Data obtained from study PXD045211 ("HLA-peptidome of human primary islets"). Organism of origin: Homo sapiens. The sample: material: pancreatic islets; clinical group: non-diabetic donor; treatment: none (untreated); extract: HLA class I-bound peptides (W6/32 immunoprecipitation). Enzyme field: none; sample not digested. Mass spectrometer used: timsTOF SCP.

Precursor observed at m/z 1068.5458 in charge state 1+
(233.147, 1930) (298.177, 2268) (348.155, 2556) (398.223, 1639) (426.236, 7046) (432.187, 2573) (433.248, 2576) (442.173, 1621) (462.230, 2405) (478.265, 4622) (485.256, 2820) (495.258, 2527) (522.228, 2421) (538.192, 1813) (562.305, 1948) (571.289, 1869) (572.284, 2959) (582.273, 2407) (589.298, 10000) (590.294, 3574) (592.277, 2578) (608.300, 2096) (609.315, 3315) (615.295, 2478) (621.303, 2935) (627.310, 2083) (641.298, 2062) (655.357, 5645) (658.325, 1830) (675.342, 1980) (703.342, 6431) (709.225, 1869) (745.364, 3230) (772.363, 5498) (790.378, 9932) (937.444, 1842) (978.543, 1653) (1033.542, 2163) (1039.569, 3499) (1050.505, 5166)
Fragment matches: 608.300 [y5]; 348.155 [b3 +YPS]; 589.298 [b5 +LQ]; 703.342 [b6 +N]; 790.378 [b7 +S]; 937.444 [b8 +F]; 462.230 [y4-H2O]; 590.294 [y5-H2O]; 571.289 [b5-H2O]; 772.363 [b7-H2O]; 675.342 [a6]; 298.177 [internal-PSL]; 426.236 [internal-PSLQ]; 627.310 [internal-PSLQNS]
Best match: YPSLQNSFI
How sure: 99%
Modified residues: none | Backbone bonds with an ion: 6 of 8 | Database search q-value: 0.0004 | Order not fixed by the main ion series: Y1-S3